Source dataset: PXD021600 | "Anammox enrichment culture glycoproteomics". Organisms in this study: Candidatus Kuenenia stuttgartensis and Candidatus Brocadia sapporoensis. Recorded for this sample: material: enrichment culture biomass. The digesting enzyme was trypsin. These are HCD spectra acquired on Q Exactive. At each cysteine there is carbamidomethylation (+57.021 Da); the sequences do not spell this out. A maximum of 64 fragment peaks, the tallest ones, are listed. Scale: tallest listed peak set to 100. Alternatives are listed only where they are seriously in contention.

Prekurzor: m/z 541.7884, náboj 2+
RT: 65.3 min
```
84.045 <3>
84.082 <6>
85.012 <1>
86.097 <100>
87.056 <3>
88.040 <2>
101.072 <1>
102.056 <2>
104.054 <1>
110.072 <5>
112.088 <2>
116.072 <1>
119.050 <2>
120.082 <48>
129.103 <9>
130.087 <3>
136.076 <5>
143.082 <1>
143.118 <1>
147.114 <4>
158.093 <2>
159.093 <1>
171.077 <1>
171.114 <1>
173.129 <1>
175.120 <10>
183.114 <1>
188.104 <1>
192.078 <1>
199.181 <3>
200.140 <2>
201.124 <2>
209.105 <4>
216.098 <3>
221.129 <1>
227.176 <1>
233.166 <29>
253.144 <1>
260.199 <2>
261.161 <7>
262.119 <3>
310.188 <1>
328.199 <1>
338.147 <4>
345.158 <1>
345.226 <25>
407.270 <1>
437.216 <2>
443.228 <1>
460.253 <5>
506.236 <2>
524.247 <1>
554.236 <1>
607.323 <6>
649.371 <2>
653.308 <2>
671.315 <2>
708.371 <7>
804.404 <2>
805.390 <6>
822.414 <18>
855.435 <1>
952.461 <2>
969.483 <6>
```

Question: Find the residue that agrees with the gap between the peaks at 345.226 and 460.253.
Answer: Subtraction gives 115.027, which matches the residue mass of aspartate (D) (115.027).

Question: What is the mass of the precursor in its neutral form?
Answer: Neutral mass = 2 × (m/z − 1.00728) = 1081.562 Da.

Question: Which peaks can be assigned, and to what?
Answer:
175.120 → y1+ +R
345.226 → y3+ +GL
460.253 → y4+ +D
607.323 → y5+ +F
708.371 → y6+ +T
822.414 → y7+ +N
969.483 → y8+ +F
261.161 → b2+ +IF
158.093 → y1-NH3+
328.199 → y3-NH3+
443.228 → y4-NH3+
804.404 → y7-H2O+
805.390 → y7-NH3+
952.461 → y8-NH3+
233.166 → a2+
143.118 → int. GL-CO
171.114 → int. GL
188.104 → int. NT-CO
216.098 → int. NT
262.119 → int. FN
86.097 → immonium L/I
87.056 → immonium N
88.040 → immonium D
112.088 → immonium R-NH3
120.082 → immonium F

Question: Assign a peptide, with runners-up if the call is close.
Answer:
#1 IFNTFDGLR 0.99
Likely also present: AHEVSFISTGGGAFLK, charge 3, m/z 540.96; its peaks: y1+ 147.114, b2+ 209.105, y2+ 260.199, b3+ 338.147, y3+ 407.270, b4+ 437.216, b5+ 524.247, y7+ 649.371, b6+ 671.315